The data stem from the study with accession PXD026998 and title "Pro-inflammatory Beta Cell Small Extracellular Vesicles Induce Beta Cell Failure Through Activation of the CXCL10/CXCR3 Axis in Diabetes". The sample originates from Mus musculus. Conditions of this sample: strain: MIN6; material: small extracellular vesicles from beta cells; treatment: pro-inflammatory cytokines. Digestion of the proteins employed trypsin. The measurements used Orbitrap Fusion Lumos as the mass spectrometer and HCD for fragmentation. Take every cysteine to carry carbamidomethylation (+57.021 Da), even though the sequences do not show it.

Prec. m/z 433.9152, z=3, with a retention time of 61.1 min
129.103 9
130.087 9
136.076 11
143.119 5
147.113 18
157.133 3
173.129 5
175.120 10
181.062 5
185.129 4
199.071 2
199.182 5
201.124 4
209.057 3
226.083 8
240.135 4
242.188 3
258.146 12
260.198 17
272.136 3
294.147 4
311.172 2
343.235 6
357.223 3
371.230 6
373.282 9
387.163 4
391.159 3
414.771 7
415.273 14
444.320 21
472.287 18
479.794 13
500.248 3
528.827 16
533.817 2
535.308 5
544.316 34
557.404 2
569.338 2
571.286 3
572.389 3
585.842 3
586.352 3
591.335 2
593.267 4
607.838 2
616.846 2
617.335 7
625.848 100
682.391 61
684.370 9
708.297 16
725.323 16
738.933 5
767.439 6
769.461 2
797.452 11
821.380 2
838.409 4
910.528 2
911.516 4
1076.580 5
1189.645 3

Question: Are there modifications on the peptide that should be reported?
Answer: No reportable modification.

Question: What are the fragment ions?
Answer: 129.103: y1-18; 130.087: y1-17; 147.113: y1; 226.083: b2-18; 242.188: y2-18; 260.198: y2; 373.282: y3; 387.163: internal DRD; 414.771: y7^2+; 444.320: y4; 472.287: y8^2+; 500.248: internal LDRD; 528.827: y9^2+; 557.404: y5; 585.842: y10^2+; 725.323: b6-18; 838.409: b7-18

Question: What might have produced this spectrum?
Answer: ENLDRDIALLK (confident, 99%)

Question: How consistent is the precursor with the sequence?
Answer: Using the theoretical m/z of 433.9137, one obtains an error of +3.3 ppm.

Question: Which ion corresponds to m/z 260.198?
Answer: m/z 260.198 corresponds to y2, i.e. the last 2 residues (LK), charge 1+.

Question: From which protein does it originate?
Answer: Prothrombin (F2, P19221), residues 454 to 464 (not unique: other genes encoding it, 1).

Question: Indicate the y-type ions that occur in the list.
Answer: y1, y2, y3, y4, y5, y7, y8, y9 and y10.